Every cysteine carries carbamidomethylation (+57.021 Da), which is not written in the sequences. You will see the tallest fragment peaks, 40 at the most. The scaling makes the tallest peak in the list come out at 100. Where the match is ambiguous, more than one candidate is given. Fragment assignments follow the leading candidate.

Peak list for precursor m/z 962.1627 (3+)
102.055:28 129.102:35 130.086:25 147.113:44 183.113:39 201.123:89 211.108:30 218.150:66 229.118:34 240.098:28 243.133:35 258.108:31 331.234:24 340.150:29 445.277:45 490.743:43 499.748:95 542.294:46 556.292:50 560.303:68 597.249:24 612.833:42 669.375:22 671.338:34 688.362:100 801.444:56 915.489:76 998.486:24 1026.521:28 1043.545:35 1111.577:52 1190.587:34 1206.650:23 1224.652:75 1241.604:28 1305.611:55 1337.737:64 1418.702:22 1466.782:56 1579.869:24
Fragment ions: 147.113 y1 +K, 218.150 y2 +A, 331.234 y3 +L, 445.277 y4 +N, 560.303 y5 +D, 688.362 y6 +Q, 801.444 y7 +I, 915.489 y8 +N, 1043.545 y9 +Q, 1190.587 y10 +M[+15.9949], 1305.611 y11 +D, 1418.702 y12 +L, 229.118 b2 +EV, 998.486 b8, 499.748 b8^2, 1111.577 b9 +I, 556.292 b9^2, 1224.652 b10 +L, 612.833 b10^2, 1337.737 b11 +L, 669.375 b11^2, 1466.782 b12 +E, 1579.869 b13 +L, 129.102 y1-H2O, 130.086 y1-NH3, 542.294 y5-H2O, 671.338 y6-NH3, 1026.521 y9-NH3, 1241.604 y11-CH4SO, 211.108 b2-H2O, 340.150 b3-H2O, 597.249 b5-H2O, 490.743 b8-H2O^2, 1206.650 b10-H2O, 102.055 a1, 201.123 a2, 240.098 int. EQ-H2O, 243.133 int. LE, 258.108 int. EQ
Putative peptide: EVEQEVQRILLELDM[+15.9949]QNIQDNLAK 0.99
Formula: C122H206N34O44S; Calculated mass: 2883.4648 Da; Mass error: +0.5 ppm; Explained intensity: 98%; Bonds covered: 17 of 23; Measured neutral mass: 2883.466 Da; Residues whose order the peaks leave open: E1-V2, E3-R8

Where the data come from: Organism(s): Homo sapiens. Protease: trypsin. The experiment used HCD for fragmentation.